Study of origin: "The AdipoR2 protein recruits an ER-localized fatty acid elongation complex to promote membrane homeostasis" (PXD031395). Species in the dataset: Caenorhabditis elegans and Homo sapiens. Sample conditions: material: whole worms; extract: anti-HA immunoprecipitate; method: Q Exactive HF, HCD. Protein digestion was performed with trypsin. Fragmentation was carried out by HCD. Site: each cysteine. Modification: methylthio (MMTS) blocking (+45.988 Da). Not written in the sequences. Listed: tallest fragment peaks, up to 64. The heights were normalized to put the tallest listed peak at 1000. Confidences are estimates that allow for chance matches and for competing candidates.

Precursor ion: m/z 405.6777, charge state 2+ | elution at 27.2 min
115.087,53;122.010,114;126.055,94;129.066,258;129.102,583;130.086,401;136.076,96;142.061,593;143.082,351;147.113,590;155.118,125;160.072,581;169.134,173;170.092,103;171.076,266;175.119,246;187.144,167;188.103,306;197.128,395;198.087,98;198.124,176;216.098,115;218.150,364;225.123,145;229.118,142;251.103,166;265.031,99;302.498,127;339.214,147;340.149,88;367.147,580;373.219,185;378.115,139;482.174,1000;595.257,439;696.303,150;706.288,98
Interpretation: NTLDCAK, 0.99
Mods: only the fixed ones; Chemical formula: C31H55N9O12S2; Explained intensity: 51%; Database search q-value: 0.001; Precursor neutral mass: 809.341 Da; Residues the ladder does not order: none
Peak assignments: 129.102: y1-H2O; 130.086: y1-NH3; 147.113: y1; 188.103: a2; 198.087: b2-H2O; 216.098: b2; 218.150: y2; 229.118: internal LD; 265.031: internal DC; 367.147: y3; 378.115: internal LDC; 482.174: y4; 595.257: y5; 696.303: y6